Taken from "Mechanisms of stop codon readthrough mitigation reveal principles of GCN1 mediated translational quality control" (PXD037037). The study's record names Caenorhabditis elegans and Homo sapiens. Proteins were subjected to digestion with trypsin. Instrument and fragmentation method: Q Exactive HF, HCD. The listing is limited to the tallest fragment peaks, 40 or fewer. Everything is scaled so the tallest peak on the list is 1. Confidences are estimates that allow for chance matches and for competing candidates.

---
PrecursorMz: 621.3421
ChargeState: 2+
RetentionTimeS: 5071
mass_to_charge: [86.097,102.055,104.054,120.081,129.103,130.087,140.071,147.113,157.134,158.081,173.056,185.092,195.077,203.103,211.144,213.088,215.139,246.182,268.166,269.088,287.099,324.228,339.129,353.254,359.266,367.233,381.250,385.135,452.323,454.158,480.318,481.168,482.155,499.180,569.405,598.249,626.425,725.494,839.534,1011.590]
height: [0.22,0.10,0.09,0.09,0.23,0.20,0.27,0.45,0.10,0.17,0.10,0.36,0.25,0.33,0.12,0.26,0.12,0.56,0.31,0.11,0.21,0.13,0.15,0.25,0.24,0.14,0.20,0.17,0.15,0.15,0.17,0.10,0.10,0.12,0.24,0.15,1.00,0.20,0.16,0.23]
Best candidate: ETGDNVGPLIVK, probability 0.99
Calculated mass: 1240.6663 Da
Mass error: +2.7 ppm
Share of listed intensity explained: 70%
Bond coverage: 8 of 11
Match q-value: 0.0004
Observed mass: 1240.670 Da
Residues whose order the peaks leave open: E1-T2, G3-D4, P8-L9
Peak annotations: imm L/I at 86.097, a1 at 102.055, y1-H2O at 129.103, y1-NH3 at 130.087, y1 at 147.113, int. GD at 173.056, a2 at 203.103, int. PL at 211.144, b2-H2O at 213.088, y2 at 246.182, int. GPL at 268.166, int. GDN at 287.099, int. PLI at 324.228, y3 at 359.266, int. VGPL at 367.233, int. GPLI at 381.250, b4-H2O at 385.135, b5-H2O at 499.180, y5 at 569.405, b6-H2O at 598.249, y6 at 626.425, y7 at 725.494, y8 at 839.534, y10 at 1011.590